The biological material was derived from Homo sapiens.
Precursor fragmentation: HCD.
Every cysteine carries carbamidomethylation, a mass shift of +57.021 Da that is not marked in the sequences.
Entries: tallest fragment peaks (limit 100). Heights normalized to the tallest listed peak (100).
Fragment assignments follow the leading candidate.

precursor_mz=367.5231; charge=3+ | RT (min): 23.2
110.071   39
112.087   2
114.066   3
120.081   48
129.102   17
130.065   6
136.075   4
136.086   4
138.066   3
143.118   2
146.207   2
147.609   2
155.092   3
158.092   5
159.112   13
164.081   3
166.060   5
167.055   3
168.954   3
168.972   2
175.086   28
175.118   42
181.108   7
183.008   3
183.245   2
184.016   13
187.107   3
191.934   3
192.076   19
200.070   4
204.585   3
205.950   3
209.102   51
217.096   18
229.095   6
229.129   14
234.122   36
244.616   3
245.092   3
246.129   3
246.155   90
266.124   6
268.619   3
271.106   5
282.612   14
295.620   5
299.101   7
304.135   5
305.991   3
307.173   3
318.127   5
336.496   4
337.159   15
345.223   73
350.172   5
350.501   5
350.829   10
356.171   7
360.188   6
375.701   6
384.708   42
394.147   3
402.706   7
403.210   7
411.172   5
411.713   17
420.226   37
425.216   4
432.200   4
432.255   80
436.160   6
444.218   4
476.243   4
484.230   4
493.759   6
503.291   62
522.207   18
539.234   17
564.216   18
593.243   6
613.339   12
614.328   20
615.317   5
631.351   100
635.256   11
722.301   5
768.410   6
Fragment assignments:
m/z 175.118: y1
m/z 246.155: y2
m/z 345.223: y3
m/z 432.255: y4
m/z 503.291: y5
m/z 631.351: y6
m/z 768.410: y7
m/z 384.708: y7++
m/z 420.226: y8++
m/z 493.759: y9++
m/z 158.092: y1-NH3
m/z 229.129: y2-NH3
m/z 613.339: y6-H2O
m/z 614.328: y6-NH3
m/z 307.173: y6-H2O++
m/z 375.701: y7-H2O++
m/z 411.713: y8-NH3++
m/z 245.092: b2-NH3
m/z 234.122: a2
m/z 159.112: SV-CO internal
m/z 181.108: AH-CO internal
m/z 187.107: SV internal
m/z 209.102: AH internal
m/z 266.124: HQ internal
m/z 337.159: AHQ internal
m/z 356.171: FAH internal
m/z 484.230: FAHQ internal
m/z 110.071: immonium H
m/z 112.087: immonium R-NH3
m/z 120.081: immonium F
Plausible peptides:
1. NFAHQASVAR [99%]
Mods: none
Theoretical neutral mass: 1099.5523 Da
Mass error: -4.4 ppm
Protein match: Tripeptidyl-peptidase 1 (TPP1, O14773)
Organism: Homo sapiens
Observed mass: 1099.547 Da